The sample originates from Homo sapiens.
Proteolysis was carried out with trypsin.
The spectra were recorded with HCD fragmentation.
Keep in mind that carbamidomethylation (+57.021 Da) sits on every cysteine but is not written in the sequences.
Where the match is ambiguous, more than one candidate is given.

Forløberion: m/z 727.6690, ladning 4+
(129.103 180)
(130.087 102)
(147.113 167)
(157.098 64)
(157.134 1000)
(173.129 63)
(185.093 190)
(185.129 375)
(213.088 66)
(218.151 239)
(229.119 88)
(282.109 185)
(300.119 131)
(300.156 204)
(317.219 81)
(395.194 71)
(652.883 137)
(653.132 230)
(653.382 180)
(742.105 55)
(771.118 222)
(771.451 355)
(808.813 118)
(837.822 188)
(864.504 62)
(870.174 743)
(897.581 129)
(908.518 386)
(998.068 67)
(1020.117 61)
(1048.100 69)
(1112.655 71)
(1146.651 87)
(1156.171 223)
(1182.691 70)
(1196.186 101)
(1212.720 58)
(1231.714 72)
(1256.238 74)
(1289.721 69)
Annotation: 129.10 -> y1-H2O, 130.09 -> y1-NH3, 147.11 -> y1, 157.10 -> internal PS-CO, 157.13 -> a2, 185.09 -> internal PS, 185.13 -> b2, 213.09 -> internal DP, 218.15 -> y2, 229.12 -> internal ID, 282.11 -> internal DPS-H2O, 300.12 -> internal DPS, 300.16 -> b3, 317.22 -> y3, 652.88 -> y22++++, 653.13 -> y22++++ 13C, 653.38 -> y22++++ 13C2, 742.11 -> y18+++, 771.12 -> y19+++, 771.45 -> y19+++ 13C, 808.81 -> y20+++, 837.82 -> y21+++, 870.17 -> y22+++, 897.58 -> y15++, 908.52 -> y23+++, 1112.66 -> y18++, 1156.17 -> y19++, 1212.72 -> y20++, 1256.24 -> y21++
Likeliest peptide: AIDPSISWEDIKWLRRLTSLPIVAK - probable, 90%
Modifications: none | Chemical formula: C135H219N35O36 | Precursor mass error: +3.0 ppm | Explained intensity: 89% | Taxon: Homo sapiens | Order taken from the database: A1-I2, W8-D10, I11-I22